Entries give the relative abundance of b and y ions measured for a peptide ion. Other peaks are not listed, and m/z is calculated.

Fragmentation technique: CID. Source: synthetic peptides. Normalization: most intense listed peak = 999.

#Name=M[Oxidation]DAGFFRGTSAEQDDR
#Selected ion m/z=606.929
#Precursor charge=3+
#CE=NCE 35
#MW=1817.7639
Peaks
175.119 → 20 [y1]
263.070 → 120 [b2]
267.119 → 20 [y4++]
290.146 → 140 [y2]
331.641 → 10 [y5++]
334.107 → 150 [b3]
391.128 → 30 [b4]
405.173 → 30 [y3]
410.675 → 20 [y7++]
421.187 → 20 [b7++]
461.199 → 20 [y8++]
489.710 → 20 [y9++]
500.221 → 90 [b9++]
533.231 → 240 [y4]
538.197 → 60 [b5]
543.737 → 50 [b10++]
567.760 → 90 [y10++]
579.256 → 220 [b11++]
641.295 → 280 [y11++]
643.777 → 40 [b12++]
662.274 → 90 [y5]
685.265 → 20 [b6]
707.806 → 40 [b13++]
714.829 → 260 [y12++]
733.311 → 100 [y6]
743.339 → 999 [y13++]
765.320 → 130 [b14++]
778.858 → 749 [y14++]
820.343 → 80 [y7]
822.833 → 30 [b15++]
836.372 → 160 [y15++]
841.366 → 110 [b7]
978.412 → 30 [y9]
999.435 → 50 [b9]
//

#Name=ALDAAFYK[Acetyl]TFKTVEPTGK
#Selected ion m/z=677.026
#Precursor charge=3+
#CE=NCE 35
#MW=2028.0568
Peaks
300.155 → 110 [b3]
371.193 → 80 [b4]
402.235 → 40 [y4]
430.248 → 40 [y8++]
442.230 → 160 [b5]
503.782 → 40 [y9++]
531.277 → 140 [y5]
554.306 → 110 [y10++]
589.298 → 150 [b6]
630.346 → 120 [y6]
639.359 → 320 [y11++]
649.843 → 440 [b11++]
700.366 → 160 [b12++]
720.890 → 440 [y12++]
731.393 → 509 [y7]
749.901 → 80 [b13++]
752.361 → 80 [b7]
794.424 → 959 [y13++]
814.422 → 40 [b14++]
829.943 → 330 [y14++]
865.462 → 410 [y15++]
922.467 → 999 [b8]
979.517 → 10 [y17++]
1023.515 → 30 [b9]
1170.583 → 90 [b10]
//

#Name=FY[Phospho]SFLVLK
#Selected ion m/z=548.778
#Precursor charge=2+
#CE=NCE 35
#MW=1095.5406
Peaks
260.197 → 220 [y2]
359.265 → 200 [y3]
391.105 → 529 [b2]
472.349 → 130 [y4]
478.137 → 120 [b3]
619.418 → 130 [y5]
625.206 → 80 [b4]
706.450 → 999 [y6]
738.290 → 130 [b5]
837.358 → 230 [b6]
949.479 → 260 [y7]
950.442 → 180 [b7]
//

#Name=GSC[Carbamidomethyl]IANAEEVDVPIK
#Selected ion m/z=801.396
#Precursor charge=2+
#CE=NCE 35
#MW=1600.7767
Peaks
260.197 → 10 [y2]
305.091 → 40 [b3]
357.250 → 999 [y3]
418.175 → 50 [b4]
456.318 → 280 [y4]
489.213 → 80 [b5]
571.345 → 320 [y5]
603.255 → 30 [b6]
670.413 → 170 [y6]
674.293 → 80 [b7]
729.369 → 120 [y13++]
772.885 → 20 [y14++]
928.499 → 410 [y8]
932.378 → 60 [b9]
999.536 → 260 [y9]
1031.446 → 160 [b10]
1113.579 → 390 [y10]
1146.473 → 180 [b11]
1184.616 → 390 [y11]
1245.542 → 839 [b12]
1297.700 → 70 [y12]
1455.678 → 70 [b14]
1457.730 → 40 [y13]
//

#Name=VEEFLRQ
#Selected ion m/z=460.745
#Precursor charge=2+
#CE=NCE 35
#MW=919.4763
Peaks
147.076 → 100 [y1]
229.118 → 470 [b2]
303.178 → 180 [y2]
346.690 → 40 [y5++]
358.161 → 180 [b3]
387.711 → 40 [b6++]
411.211 → 50 [y6++]
416.262 → 160 [y3]
505.229 → 50 [b4]
563.330 → 280 [y4]
618.313 → 110 [b5]
692.373 → 999 [y5]
774.414 → 330 [b6]
821.415 → 60 [y6]
//

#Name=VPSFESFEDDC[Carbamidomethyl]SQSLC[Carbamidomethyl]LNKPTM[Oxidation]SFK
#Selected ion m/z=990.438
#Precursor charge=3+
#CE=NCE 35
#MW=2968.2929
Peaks
381.213 → 21 [y3]
431.229 → 21 [b4]
484.747 → 21 [y8++]
528.249 → 43 [y4]
541.289 → 21 [y9++]
560.271 → 128 [b5]
621.305 → 43 [y10++]
629.296 → 43 [y5]
647.304 → 43 [b6]
677.846 → 64 [y11++]
721.363 → 85 [y12++]
726.349 → 234 [y6]
785.392 → 43 [y13++]
794.372 → 64 [b7]
828.908 → 128 [y14++]
854.444 → 85 [y7]
908.923 → 340 [y15++]
923.415 → 128 [b8]
966.437 → 298 [y16++]
968.487 → 85 [y8]
1023.950 → 298 [y17++]
1038.442 → 85 [b9]
1081.571 → 85 [y9]
1088.471 → 531 [y18++]
1122.483 → 43 [b19++]
1153.468 → 170 [b10]
1162.006 → 191 [y19++]
1171.009 → 21 [b20++]
1205.522 → 999 [y20++]
1241.602 → 106 [y10]
1270.043 → 595 [y21++]
1295.051 → 21 [b22++]
1313.499 → 64 [b11]
1343.577 → 276 [y22++]
1354.686 → 128 [y11]
1387.093 → 617 [y23++]
1400.531 → 21 [b12]
1435.620 → 106 [y24++]
1441.718 → 43 [y12]
//

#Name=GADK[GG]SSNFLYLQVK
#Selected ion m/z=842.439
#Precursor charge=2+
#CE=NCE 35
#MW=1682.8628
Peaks
246.181 → 50 [y2]
374.240 → 200 [y3]
455.773 → 20 [y7++]
486.231 → 240 [b4]
487.324 → 569 [y4]
512.795 → 10 [y8++]
556.311 → 40 [y9++]
573.263 → 190 [b5]
599.827 → 20 [y10++]
650.387 → 809 [y5]
655.822 → 60 [b11++]
660.295 → 100 [b6]
719.852 → 40 [b12++]
720.896 → 619 [y11++]
763.471 → 470 [y6]
769.386 → 270 [b13++]
774.338 → 160 [b7]
778.409 → 470 [y12++]
813.928 → 200 [y13++]
910.540 → 330 [y7]
921.406 → 170 [b8]
1024.583 → 220 [y8]
1034.490 → 410 [b9]
1111.615 → 629 [y9]
1197.553 → 450 [b10]
1198.647 → 999 [y10]
1310.638 → 390 [b11]
1438.696 → 210 [b12]
1440.785 → 20 [y11]
1537.765 → 140 [b13]
//

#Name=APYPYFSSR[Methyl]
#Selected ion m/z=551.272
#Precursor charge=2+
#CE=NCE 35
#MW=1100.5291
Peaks
169.097 → 40 [b2]
332.160 → 200 [b3]
337.169 → 20 [y5++]
363.199 → 30 [y3]
385.695 → 140 [y6++]
429.213 → 10 [b4]
467.227 → 809 [y7++]
510.267 → 60 [y4]
515.753 → 180 [y8++]
592.277 → 10 [b5]
673.330 → 90 [y5]
739.345 → 20 [b6]
770.383 → 999 [y6]
933.446 → 180 [y7]
//

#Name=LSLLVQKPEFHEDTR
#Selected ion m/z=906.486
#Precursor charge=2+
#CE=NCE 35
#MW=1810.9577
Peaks
276.167 → 120 [y2]
314.207 → 40 [b3]
391.194 → 20 [y3]
427.292 → 30 [b4]
520.236 → 20 [y4]
526.360 → 40 [b5]
643.810 → 20 [y10++]
654.419 → 60 [b6]
657.295 → 60 [y5]
693.344 → 60 [y11++]
749.886 → 80 [y12++]
782.513 → 40 [b7]
804.363 → 80 [y6]
806.428 → 100 [y13++]
849.944 → 10 [y14++]
879.566 → 30 [b8]
933.406 → 20 [y7]
1008.609 → 30 [b9]
1030.459 → 999 [y8]
1155.677 → 20 [b10]
1158.554 → 230 [y9]
1286.612 → 180 [y10]
1292.736 → 20 [b11]
1385.681 → 70 [y11]
1421.779 → 30 [b12]
1536.806 → 270 [b13]
//

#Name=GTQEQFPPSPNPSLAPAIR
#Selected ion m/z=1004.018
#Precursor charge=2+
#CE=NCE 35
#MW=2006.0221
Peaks
416.178 → 20 [b4]
456.293 → 180 [y4]
518.301 → 10 [y10++]
527.330 → 150 [y5]
544.236 → 20 [b5]
640.414 → 20 [y6]
658.870 → 270 [y13++]
691.305 → 170 [b6]
727.446 → 10 [y7]
732.404 → 50 [y14++]
788.357 → 20 [b7]
796.433 → 20 [y15++]
824.499 → 150 [y8]
860.954 → 30 [y16++]
885.410 → 10 [b8]
924.984 → 20 [y17++]
938.542 → 20 [y9]
972.442 → 260 [b9]
975.508 → 10 [y18++]
1035.595 → 230 [y10]
1122.627 → 20 [y11]
1183.538 → 70 [b11]
1219.679 → 90 [y12]
1316.732 → 999 [y13]
1463.801 → 130 [y14]
1480.707 → 80 [b14]
1551.744 → 160 [b15]
1832.918 → 50 [b18]
//

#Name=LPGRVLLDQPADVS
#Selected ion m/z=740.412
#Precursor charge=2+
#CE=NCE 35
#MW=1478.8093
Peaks
424.267 → 20 [b4]
488.235 → 240 [y5]
496.798 → 30 [b9++]
523.335 → 40 [b5]
545.324 → 20 [b10++]
580.843 → 70 [b11++]
616.294 → 150 [y6]
635.344 → 70 [y12++]
636.419 → 160 [b6]
638.356 → 999 [b12++]
683.870 → 60 [y13++]
687.891 → 609 [b13++]
731.321 → 100 [y7]
749.503 → 160 [b7]
844.405 → 40 [y8]
864.530 → 340 [b8]
957.489 → 20 [y9]
992.589 → 539 [b9]
1160.679 → 40 [b11]
1269.680 → 20 [y12]
1275.706 → 40 [b12]
//

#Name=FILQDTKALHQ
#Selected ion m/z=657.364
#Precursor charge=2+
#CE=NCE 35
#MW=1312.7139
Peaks
261.160 → 260 [b2]
284.135 → 210 [y2]
374.244 → 90 [b3]
397.219 → 70 [y3]
406.717 → 20 [y7++]
468.257 → 170 [y4]
470.746 → 80 [y8++]
502.302 → 60 [b4]
527.288 → 999 [y9++]
584.330 → 559 [b10++]
596.352 → 110 [y5]
617.329 → 100 [b5]
697.399 → 280 [y6]
718.377 → 50 [b6]
812.426 → 480 [y7]
846.472 → 50 [b7]
917.509 → 70 [b8]
940.485 → 240 [y8]
1030.593 → 320 [b9]
1053.569 → 320 [y9]
1166.653 → 30 [y10]
1167.652 → 180 [b10]
//

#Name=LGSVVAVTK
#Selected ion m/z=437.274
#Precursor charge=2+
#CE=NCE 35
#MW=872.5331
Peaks
147.113 → 71 [y1]
171.113 → 285 [b2]
248.160 → 143 [y2]
258.145 → 143 [b3]
347.229 → 71 [y3]
352.221 → 214 [y7++]
357.213 → 143 [b4]
380.732 → 214 [y8++]
418.266 → 571 [y4]
456.282 → 143 [b5]
517.334 → 999 [y5]
527.319 → 71 [b6]
616.403 → 214 [y6]
626.387 → 143 [b7]
703.435 → 856 [y7]
760.456 → 428 [y8]
//

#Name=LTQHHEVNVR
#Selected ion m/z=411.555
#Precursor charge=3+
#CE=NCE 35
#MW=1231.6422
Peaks
175.119 → 48 [y1]
215.139 → 178 [b2]
274.187 → 24 [y2]
309.161 → 83 [b5++]
343.198 → 12 [b3]
373.683 → 464 [b6++]
377.204 → 511 [y6++]
388.230 → 190 [y3]
423.217 → 71 [b7++]
445.733 → 428 [y7++]
480.257 → 59 [b4]
487.299 → 190 [y4]
509.762 → 404 [y8++]
529.773 → 36 [b9++]
560.286 → 999 [y9++]
616.341 → 131 [y5]
617.315 → 83 [b5]
753.400 → 119 [y6]
//